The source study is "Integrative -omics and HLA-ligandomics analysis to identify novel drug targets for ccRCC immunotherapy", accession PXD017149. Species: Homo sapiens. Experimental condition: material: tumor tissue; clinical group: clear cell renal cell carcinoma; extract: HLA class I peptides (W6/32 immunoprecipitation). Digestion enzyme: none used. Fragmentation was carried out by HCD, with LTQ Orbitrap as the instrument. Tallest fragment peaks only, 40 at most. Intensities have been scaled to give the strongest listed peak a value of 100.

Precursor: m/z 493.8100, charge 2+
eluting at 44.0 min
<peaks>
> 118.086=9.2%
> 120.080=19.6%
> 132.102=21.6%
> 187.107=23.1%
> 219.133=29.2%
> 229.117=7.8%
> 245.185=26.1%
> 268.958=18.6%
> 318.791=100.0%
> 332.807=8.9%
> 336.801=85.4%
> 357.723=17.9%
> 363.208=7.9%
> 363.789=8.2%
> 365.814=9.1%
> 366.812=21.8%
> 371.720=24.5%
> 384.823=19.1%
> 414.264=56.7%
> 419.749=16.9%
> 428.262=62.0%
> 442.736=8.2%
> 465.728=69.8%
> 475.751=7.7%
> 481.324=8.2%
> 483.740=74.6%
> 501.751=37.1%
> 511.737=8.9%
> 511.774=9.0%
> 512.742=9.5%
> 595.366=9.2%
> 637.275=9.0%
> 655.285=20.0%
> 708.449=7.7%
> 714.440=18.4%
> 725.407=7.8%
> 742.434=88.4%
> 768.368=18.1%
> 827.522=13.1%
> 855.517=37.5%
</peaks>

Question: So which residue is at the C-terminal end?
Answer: Leucine or isoleucine (L/I).

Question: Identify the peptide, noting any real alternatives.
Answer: KRPVGGFLL, 99%

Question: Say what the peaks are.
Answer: 742.434 -> b7 | 428.262 -> b8²⁺ | 855.517 -> b8 | 245.185 -> y2 | 371.720 -> b7²⁺ | 132.102 -> y1 | 120.080 -> imm(F) | 714.440 -> a7 | 419.749 -> b8-NH3²⁺ | 827.522 -> a8 | 595.366 -> b6 | 481.324 -> b4 | 363.208 -> b7-NH3²⁺ | 725.407 -> b7-NH3

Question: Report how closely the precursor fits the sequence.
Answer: A theoretical m/z of 493.8109 puts the error at -1.9 ppm.

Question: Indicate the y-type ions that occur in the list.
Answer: y1 and y2.

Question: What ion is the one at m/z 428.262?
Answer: m/z 428.262 represents b8²⁺, namely the first 8 residues (KRPVGGFL), charge 2+.